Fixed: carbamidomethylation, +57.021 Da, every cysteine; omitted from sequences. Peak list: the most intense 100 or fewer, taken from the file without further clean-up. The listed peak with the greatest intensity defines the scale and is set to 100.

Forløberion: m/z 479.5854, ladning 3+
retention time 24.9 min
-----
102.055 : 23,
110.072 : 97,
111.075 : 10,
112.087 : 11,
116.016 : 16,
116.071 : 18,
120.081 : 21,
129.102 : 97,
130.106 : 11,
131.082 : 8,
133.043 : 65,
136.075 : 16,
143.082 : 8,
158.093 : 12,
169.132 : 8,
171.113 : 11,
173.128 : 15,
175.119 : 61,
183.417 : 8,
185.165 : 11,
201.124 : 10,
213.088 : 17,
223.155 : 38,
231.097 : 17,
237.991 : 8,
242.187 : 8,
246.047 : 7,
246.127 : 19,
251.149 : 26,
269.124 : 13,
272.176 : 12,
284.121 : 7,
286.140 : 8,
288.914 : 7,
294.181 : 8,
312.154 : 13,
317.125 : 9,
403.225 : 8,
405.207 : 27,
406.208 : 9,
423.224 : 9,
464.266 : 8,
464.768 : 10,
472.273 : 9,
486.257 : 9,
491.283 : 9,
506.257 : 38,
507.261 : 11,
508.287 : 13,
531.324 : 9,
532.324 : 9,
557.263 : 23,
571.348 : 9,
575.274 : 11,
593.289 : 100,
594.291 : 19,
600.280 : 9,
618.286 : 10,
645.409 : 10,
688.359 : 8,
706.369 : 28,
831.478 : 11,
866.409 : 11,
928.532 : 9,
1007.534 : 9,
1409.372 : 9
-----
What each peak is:
102.06	imm. E
112.09	imm. R-NH3
133.04	imm. C(cam)
158.09	y1-NH3
175.12	y1
242.19	b2
405.21	y3
406.21	y3 iso1
472.27	b4
506.26	y4
507.26	y4 iso1
571.35	b5
575.27	y5-H2O
593.29	y5
594.29	y5 iso1
688.36	y6-H2O
706.37	y6
866.41	y7
Best hit: IKETVCISTTER [98%]
Elemental formula: C59H105N17O22S
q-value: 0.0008
Source protein: Neutrophilic granule protein (Predicted) (Ngp, A6I3E3)
Protein positions: 71-82
Measured neutral mass: 1435.734 Da
Residues whose order the peaks leave open: I1-K2, E3-T4, T10-E11

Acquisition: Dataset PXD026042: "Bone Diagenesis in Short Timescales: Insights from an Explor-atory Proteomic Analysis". The analysed material came from Rattus rattus. Exploratory bottom-up proteomics of rat limb bones to see how post-mortem conditions affect bone protein decay over short forensic timescales. Whole carcasses and excised fleshed limbs were exposed on a plastic surface, and defleshed bones were buried in soil. Samples were retrieved at intervals over 28 weeks, with 0-week controls. Sample conditions: material: limb bone; extract: acid-insoluble guanidine hydrochloride extract. The protease used was trypsin. Instrument | Q Exactive HF.